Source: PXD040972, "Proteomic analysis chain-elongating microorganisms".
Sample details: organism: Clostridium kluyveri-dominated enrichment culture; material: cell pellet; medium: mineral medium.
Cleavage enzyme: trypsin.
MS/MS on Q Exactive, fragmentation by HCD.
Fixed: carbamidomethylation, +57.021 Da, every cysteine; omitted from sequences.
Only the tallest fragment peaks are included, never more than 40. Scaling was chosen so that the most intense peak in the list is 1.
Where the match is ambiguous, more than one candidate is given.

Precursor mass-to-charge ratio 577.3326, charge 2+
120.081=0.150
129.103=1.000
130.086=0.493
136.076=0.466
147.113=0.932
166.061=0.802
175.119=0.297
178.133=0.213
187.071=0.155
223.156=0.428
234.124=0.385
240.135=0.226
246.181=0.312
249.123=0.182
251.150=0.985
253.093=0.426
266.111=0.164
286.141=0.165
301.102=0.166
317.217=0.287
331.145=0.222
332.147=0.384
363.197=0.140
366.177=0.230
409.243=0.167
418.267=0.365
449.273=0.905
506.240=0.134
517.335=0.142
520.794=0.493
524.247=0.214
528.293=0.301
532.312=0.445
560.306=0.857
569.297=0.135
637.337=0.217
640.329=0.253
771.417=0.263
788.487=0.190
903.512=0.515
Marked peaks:
  129.10 y1-H2O
  130.09 y1-NH3
  147.11 y1
  223.16 a2
  246.18 y2
  251.15 b2
  253.09 internal-HD
  317.22 y3
  366.18 b3
  418.27 y4
  506.24 b5-H2O
  517.34 y5
  520.79 y10²⁺
  524.25 b5
  637.34 b6
  788.49 y8
  903.51 y9
Proposed peptides:
1) IHDSAIVTAVK 0.99
Molecular formula: C51H88N14O16; Calculated mass: 1152.6503 Da; Precursor mass error: +0.3 ppm; Matched intensity: 50%; Bond coverage: 9 of 10; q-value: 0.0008; Precursor neutral mass: 1152.651 Da; Stretches of unproven order: S4-A5